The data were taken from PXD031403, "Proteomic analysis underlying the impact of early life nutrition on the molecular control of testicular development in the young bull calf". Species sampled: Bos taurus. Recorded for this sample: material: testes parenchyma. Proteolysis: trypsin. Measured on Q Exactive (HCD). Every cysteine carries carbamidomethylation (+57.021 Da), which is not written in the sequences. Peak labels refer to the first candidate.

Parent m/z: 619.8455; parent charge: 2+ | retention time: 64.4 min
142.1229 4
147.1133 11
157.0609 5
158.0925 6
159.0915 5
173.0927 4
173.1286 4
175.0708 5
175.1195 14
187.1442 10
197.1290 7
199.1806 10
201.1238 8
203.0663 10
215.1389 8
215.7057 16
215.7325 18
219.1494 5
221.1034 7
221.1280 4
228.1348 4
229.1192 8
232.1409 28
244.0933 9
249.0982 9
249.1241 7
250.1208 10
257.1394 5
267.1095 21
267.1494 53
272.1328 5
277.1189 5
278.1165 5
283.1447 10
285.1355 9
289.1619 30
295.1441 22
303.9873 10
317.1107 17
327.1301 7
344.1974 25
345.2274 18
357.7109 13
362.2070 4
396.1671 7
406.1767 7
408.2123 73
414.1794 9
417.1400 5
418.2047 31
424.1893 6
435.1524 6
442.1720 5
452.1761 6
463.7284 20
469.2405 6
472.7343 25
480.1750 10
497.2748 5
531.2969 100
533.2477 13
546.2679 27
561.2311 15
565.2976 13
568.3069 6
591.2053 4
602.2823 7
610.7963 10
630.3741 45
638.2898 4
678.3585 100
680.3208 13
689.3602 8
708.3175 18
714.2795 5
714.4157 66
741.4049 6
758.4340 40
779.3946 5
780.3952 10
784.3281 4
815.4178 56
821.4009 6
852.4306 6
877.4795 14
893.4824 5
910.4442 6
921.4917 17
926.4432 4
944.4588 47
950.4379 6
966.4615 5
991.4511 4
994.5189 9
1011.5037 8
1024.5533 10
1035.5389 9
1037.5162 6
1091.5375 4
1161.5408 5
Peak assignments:
  147.1133 y1 +K
  714.4157 y7
  357.7109 y7²⁺
  877.4795 y8 +Y
  1024.5533 y9 +F
  215.1389 b2 +LT
  362.2070 b3 +F
  197.1290 b2-H2O
  344.1974 b3-H2O
  187.1442 a2
Matches:
1) LTFYPGSQVVK (confidence 0.90)
PTMs: none
Elemental formula: C59H91N13O16
Error: +4.7 ppm
Matched intensity: 12%
Cleavages seen: 4 of 10
Residues the ladder does not order: L1-T2, P5-V10